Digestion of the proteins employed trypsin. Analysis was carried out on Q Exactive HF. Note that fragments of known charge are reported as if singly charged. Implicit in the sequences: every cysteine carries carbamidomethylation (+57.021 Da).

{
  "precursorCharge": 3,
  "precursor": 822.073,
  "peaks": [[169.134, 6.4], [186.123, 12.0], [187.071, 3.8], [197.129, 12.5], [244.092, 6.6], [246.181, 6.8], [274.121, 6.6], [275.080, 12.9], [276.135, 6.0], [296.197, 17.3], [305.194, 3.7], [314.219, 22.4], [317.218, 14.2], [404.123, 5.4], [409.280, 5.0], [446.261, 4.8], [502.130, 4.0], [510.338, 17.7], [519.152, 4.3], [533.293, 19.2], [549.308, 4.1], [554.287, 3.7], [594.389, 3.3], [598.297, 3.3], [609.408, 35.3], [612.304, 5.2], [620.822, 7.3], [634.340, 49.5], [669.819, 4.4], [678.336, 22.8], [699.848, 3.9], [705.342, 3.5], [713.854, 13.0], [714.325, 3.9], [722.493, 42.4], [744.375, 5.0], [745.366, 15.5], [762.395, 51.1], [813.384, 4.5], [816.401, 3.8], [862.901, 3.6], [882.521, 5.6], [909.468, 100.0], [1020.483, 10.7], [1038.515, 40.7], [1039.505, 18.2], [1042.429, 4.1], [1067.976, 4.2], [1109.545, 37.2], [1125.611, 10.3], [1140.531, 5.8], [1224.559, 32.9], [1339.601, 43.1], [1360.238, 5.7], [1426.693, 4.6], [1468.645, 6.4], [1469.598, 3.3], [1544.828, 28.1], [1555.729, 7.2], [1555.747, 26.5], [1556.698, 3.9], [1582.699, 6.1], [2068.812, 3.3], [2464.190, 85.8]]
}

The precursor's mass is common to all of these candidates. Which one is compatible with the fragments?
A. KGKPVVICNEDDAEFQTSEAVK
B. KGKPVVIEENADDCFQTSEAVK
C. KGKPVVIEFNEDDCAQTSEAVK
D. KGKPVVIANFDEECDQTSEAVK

Option A. Ion matches (b and y): 24 for A, 13 for B, 12 for C and 11 for D.

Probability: 0.99
Assigned peaks: 169.134 = internal PV-CO; 186.123 = b2; 187.071 = internal DA; 197.129 = internal PV; 244.092 = internal NE; 246.181 = y2; 274.121 = internal IC; 275.080 = internal CN; 276.135 = internal FQ; 296.197 = internal PVV; 314.219 = b3; 317.218 = y3; 404.123 = internal CNE; 409.280 = internal PVVI; 446.261 = y4; 510.338 = b5; 519.152 = internal CNED; 533.293 = y5; 609.408 = b6; 612.304 = b11-NH3²⁺; 620.822 = b11²⁺; 634.340 = y6; 669.819 = b12-NH3²⁺; 678.336 = b12²⁺; 705.342 = b13-NH3²⁺; 713.854 = b13²⁺; 722.493 = b7; 745.366 = y7-NH3; 762.395 = y7; 816.401 = precursor-NH3³⁺; 882.521 = b8; 909.468 = y8; 1038.515 = y9; 1109.545 = y10; 1125.611 = b10; 1339.601 = y12; 1426.693 = b13; 1468.645 = y13; 1555.747 = b14; 1582.699 = y14; 2464.190 = precursor